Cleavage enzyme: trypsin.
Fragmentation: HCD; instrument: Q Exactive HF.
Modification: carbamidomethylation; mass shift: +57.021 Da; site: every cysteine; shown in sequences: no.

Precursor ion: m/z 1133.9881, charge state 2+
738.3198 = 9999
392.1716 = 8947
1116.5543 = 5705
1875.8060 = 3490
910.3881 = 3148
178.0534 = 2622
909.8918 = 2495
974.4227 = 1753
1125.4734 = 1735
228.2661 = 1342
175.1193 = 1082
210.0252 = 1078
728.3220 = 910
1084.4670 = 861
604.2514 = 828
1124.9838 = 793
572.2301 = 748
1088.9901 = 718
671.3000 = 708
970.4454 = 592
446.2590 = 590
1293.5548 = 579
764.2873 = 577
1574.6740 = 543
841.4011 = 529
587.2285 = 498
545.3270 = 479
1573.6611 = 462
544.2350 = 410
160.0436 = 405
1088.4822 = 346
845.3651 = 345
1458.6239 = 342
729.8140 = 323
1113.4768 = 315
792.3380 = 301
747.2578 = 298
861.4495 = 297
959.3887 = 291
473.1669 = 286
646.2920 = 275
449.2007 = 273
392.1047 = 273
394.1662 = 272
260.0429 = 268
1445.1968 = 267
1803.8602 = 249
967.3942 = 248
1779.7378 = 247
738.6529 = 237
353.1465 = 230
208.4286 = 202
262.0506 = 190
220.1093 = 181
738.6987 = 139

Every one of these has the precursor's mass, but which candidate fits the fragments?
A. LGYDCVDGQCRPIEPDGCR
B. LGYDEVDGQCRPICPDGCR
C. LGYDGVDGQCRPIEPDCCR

B
Count the b and y ions that match: 7 for A, 13 for B and 4 for C.

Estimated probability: 99%
Ions assigned:
- 175.12: y1
- 392.17: y3
- 449.20: b4
- 587.23: y5-NH3
- 604.25: y5
- 729.81: y12-NH3²⁺
- 738.32: y12²⁺
- 747.26: y6-NH3
- 764.29: y6
- 792.34: b7
- 845.37: y14²⁺
- 909.89: y15²⁺
- 910.39: y15²⁺ M+1
- 967.39: y16²⁺
- 974.42: y8
- 1113.48: y9-NH3
- 1124.98: parent-H2O²⁺
- 1125.47: parent-NH3²⁺
- 1293.55: b11
- 1458.62: y12-NH3
- 1573.66: y13-NH3
- 1574.67: y13-NH3 M+1
- 1875.81: b16